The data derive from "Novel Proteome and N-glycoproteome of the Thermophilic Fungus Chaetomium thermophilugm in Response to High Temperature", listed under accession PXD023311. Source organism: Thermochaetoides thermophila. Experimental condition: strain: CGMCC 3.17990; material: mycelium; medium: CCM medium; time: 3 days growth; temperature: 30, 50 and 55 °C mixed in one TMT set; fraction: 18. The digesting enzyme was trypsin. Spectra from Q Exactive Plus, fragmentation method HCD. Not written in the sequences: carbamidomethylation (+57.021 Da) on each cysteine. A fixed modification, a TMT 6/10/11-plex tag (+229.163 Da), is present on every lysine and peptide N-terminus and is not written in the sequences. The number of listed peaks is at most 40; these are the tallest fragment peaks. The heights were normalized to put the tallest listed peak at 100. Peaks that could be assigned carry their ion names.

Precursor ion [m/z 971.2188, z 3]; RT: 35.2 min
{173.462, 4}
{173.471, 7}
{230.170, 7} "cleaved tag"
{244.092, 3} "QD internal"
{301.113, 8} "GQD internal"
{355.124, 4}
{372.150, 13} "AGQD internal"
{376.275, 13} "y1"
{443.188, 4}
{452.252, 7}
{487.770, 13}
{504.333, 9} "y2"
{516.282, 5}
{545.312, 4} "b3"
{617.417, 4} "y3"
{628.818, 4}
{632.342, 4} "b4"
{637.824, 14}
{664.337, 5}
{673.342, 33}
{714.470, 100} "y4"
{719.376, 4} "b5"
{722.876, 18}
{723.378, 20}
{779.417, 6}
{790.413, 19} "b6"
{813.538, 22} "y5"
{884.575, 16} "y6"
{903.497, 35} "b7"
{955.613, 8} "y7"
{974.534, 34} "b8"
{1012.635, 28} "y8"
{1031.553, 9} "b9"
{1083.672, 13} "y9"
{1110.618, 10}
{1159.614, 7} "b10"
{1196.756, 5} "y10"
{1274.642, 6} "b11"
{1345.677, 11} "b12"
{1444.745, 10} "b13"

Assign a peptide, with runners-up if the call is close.
DSLSSALAGQDAVISALAGAAVPLQK
ID confidence: 99%